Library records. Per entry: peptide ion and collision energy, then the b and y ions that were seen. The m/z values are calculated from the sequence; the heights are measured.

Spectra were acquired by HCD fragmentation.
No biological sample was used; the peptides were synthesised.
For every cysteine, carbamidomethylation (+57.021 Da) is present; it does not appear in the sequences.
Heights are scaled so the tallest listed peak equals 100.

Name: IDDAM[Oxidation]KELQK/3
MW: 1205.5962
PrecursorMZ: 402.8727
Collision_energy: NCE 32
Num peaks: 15
147.113 100 y1
229.118 13 b2
275.171 21 y2
323.200 4 y5++
344.145 7 b3
388.255 31 y3
396.718 16 y6++
432.236 43 y7++
489.750 27 y8++
517.298 40 y4
547.263 71 y9++
645.393 54 y5
792.428 16 y6
819.355 15 b7
863.466 10 y7

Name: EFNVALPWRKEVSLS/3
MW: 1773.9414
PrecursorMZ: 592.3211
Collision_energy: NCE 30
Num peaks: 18
106.050 9 y1
219.134 6 y2
277.118 10 b2
306.166 2 y3
391.161 9 b3
405.234 1 y4
502.780 2 y8++
551.306 85 y9++
607.848 33 y10++
643.367 100 y11++
662.372 1 y6
692.901 28 y12++
749.922 35 y13++
823.457 3 y14++
1004.552 2 y8
1101.605 22 y9
1214.689 2 y10
1285.726 2 y11

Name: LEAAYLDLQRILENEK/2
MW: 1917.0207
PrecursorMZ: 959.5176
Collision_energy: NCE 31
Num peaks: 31
147.113 29 y1
243.134 90 b2
276.155 27 y2
314.171 100 b3
385.208 46 b4
390.198 56 y3
519.241 41 y4
548.271 32 b5
571.830 10 y9++
587.317 7 b10++
632.325 29 y5
661.356 5 b6
685.886 7 y11++
745.409 12 y6
767.417 17 y12++
776.383 12 b7
802.936 24 y13++
838.454 44 y14++
901.510 24 y7
902.976 17 y15++
1029.569 22 y8
1142.653 44 y9
1173.626 20 b10
1257.680 61 y10
1286.710 17 b11
1370.764 44 y11
1399.794 20 b12
1528.837 15 b13
1533.827 20 y12
1604.864 5 y13
1642.880 5 b14

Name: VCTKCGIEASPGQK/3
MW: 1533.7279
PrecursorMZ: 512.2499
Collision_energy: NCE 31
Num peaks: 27
147.113 10 y1
215.126 11 y4++
258.642 5 y5++
260.106 30 b2
275.171 4 y2
332.193 10 y3
353.654 5 b6++
361.154 4 b3
410.196 2 b7++
429.246 86 y4
474.717 5 b8++
510.236 3 b9++
516.278 34 y5
523.750 3 y10++
587.315 48 y6
587.798 21 y11++
638.322 68 y12++
649.280 3 b5
706.301 17 b6
716.357 73 y7
718.337 100 y13++
819.385 8 b7
829.441 4 y8
886.463 16 y9
948.428 2 b8
1046.494 26 y10
1174.589 2 y11

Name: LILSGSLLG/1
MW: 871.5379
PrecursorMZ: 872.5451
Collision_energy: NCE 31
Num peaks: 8
189.123 11 y2
227.175 79 b2
340.259 27 b3
427.292 17 b4
484.313 13 b5
571.345 100 b6
646.377 6 y7
684.429 44 b7

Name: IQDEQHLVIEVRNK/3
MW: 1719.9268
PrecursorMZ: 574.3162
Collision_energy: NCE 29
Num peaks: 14
131.081 2 y2++
147.113 19 y1
242.150 19 b2
376.172 5 b6++
432.714 5 b7++
516.325 5 y4
645.368 12 y5
682.886 10 y11++
740.399 100 y12++
751.337 5 b6
758.452 26 y6
804.429 40 y13++
857.520 24 y7
970.604 5 y8

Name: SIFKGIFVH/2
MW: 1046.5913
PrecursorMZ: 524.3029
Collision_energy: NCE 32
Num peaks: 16
156.077 100 y1
201.123 55 b2
255.145 13 y2
348.192 4 b3
350.711 14 y6++
402.214 15 y3
424.245 15 y7++
480.787 4 y8++
515.298 8 y4
533.308 7 b5
572.319 47 y5
646.392 6 b6
700.414 27 y6
793.461 9 b7
847.482 38 y7
892.529 7 b8

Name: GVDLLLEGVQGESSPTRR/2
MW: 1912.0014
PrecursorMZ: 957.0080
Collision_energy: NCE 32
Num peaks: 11
175.119 24 y1
272.124 18 b3
385.208 12 b4
498.292 12 b5
587.302 59 y11++
703.385 12 y6
764.908 6 y14++
821.450 100 y15++
878.963 6 y16++
1173.597 6 y11
1738.897 6 b17

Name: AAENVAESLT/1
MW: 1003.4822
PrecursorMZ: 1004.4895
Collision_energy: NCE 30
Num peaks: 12
143.081 13 b2
233.150 3 y2
272.124 24 b3
320.182 2 y3
386.167 54 b4
449.224 2 y4
485.235 100 b5
520.261 2 y5
556.273 35 b6
685.315 18 b7
772.347 11 b8
885.431 3 b9